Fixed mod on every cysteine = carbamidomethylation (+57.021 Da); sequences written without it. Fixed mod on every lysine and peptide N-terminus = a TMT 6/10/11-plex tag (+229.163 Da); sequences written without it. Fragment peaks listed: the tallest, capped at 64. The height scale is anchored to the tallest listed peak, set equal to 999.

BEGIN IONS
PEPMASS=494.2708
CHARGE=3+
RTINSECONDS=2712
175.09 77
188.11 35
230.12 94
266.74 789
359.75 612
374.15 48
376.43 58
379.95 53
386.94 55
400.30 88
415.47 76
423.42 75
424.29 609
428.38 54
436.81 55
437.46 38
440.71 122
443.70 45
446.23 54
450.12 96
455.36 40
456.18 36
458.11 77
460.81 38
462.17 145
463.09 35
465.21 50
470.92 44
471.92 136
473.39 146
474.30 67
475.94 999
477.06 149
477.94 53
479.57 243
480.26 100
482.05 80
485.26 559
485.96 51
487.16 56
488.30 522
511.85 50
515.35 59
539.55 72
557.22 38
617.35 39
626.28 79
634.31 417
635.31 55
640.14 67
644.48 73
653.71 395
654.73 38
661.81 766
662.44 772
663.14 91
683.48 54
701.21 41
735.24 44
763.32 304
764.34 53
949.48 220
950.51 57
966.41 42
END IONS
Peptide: SSTEEGEKR
Posterior probability: 99%
Also possible: -
Modifications: only the fixed ones
Formula: C55[13C]8H107N15[15N]2O23
Intensity explained: 41%
Neutral mass: 1479.791 Da
Order taken from the database: S1-S2, T3-E4, G6-E7
Marked peaks:
y1 175.09
y2++ 266.74
y4++ 359.75
y5++ 424.29
y6-NH3++ or y6-H2O++ 480.26
prec-H2O+++ 488.30
y2-NH3 515.35
y7++ 539.55
b4 634.31
b4 isotope 635.31
b8++ 653.71
b5 763.32
b5 isotope 764.34
b7 949.48
b7 isotope 950.51

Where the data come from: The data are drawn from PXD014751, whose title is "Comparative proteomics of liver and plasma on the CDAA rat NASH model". Taxonomy: Rattus norvegicus. The protease used was trypsin. The mass spectrometer used was Orbitrap Fusion Lumos, with CID as the fragmentation method. Fragment m/z values are accurate only to about 0.5.